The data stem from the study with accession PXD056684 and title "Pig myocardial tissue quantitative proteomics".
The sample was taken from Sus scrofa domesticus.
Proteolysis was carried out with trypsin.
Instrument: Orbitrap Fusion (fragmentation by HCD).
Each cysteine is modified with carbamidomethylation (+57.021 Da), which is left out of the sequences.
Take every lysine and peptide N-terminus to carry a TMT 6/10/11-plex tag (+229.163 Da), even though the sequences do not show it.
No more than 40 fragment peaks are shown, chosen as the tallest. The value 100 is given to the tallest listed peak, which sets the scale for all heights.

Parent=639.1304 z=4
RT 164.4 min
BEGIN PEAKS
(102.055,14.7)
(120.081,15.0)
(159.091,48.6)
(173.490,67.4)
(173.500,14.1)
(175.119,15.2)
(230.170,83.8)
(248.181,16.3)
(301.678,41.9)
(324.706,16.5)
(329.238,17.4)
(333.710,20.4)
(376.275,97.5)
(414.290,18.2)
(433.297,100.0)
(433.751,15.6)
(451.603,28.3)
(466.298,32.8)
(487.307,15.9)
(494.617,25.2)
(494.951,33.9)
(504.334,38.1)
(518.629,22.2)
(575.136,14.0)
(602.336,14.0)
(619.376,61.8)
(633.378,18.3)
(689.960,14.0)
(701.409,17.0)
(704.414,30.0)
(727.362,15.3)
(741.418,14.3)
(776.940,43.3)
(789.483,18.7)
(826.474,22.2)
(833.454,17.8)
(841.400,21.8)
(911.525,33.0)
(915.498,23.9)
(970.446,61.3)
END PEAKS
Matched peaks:
ion	m/z
y1	376.275
y2	433.297
y3	619.376
y5	789.483
b1	329.238
b2	466.298
b4^2+	333.710
b6^2+	433.751
b8^3+	451.603
b9^2+	741.418
b9^3+	494.617
b10^2+	776.940
b11^2+	826.474
b13^2+	911.525
y3-17^2+	301.678
b4-18^2+	324.706
internal-EK	487.307
imm. E	102.055
imm. W	159.091
cleaved tag	230.170
b9^3+ iso1	494.951
Putative IDs:
* VHLSAEEKEAVLGLWGK | confident, 99%
Molecular formula: C109[13C]12H196N25[15N]3O31
Monoisotopic mass: 2552.4935 Da
Mass error: -0.4 ppm
Matched intensity: 63%
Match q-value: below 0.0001
Neutral mass: 2552.492 Da